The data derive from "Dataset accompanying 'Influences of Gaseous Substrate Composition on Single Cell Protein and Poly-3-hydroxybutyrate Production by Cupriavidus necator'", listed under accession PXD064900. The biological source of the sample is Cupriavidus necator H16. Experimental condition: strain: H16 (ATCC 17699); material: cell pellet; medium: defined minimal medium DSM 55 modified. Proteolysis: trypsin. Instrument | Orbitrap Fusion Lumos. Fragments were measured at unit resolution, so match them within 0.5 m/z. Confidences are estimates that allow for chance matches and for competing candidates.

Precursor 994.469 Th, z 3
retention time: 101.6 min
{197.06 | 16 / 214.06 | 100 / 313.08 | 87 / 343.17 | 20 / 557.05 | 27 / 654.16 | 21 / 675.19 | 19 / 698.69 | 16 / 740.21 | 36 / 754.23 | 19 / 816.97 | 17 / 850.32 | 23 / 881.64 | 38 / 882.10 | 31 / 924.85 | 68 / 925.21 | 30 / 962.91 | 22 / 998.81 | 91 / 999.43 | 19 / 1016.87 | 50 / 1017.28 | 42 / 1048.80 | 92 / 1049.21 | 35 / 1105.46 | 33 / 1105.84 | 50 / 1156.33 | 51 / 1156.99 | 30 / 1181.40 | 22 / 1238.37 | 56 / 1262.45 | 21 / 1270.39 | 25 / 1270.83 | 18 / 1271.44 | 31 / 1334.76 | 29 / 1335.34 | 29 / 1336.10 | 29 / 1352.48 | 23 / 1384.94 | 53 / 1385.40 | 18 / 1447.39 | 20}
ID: VNVENDTLTFSPADESREANALQGTM[Oxidation]R (very likely, 90%)
Intensity explained: 57% | Bond coverage: 12 of 26 | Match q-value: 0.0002 | Protein: Large ribosomal subunit protein uL6 (rplF, Q0K634) | Position in protein: 43-69 | Organism: Cupriavidus necator | Measured neutral mass: 2980.385 Da
Peak identities:
mz,ion
197.06,b(2)-NH3
214.06,b(2)
313.08,b(3)
654.16,b(6)-NH3
675.19,y(12)²⁺
740.21,y(13)²⁺
754.23,b(7)-H2O
816.97,b(15)²⁺
881.64,y(16)²⁺
924.85,y(17)²⁺
998.81,y(18)²⁺
1048.80,y(19)²⁺
1105.84,y(20)²⁺
1156.33,y(21)²⁺
1262.45,y(11)
1270.39,y(23)²⁺
1335.34,y(24)²⁺
1384.94,y(25)²⁺